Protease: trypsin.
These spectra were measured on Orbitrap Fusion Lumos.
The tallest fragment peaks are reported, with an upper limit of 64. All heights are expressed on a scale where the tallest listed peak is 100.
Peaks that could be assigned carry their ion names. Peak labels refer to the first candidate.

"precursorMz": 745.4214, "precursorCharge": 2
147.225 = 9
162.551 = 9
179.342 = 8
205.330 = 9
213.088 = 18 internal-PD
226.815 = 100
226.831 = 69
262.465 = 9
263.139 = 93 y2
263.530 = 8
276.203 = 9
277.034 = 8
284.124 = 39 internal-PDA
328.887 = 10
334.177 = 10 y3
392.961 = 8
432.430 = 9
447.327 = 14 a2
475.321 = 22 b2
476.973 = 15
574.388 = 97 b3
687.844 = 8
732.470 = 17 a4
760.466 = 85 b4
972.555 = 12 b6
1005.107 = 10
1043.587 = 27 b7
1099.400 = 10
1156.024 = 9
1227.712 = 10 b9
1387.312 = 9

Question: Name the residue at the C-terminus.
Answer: Phenylalanine (F)

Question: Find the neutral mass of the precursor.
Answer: Result 1488.828 Da; calc: (m/z − 1.00728) × 2.

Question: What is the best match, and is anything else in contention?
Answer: [+304.2071]-GIVWPDAIAPF, very strong

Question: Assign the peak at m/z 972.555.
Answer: Ion: b6. m/z: 972.555. Corresponds to the first 6 residues (GIVWPD), charge 1+.

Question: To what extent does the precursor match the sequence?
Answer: The error is -1.3 ppm, given a calculated m/z of 745.4223.

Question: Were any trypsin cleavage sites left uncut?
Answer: No missed cleavages.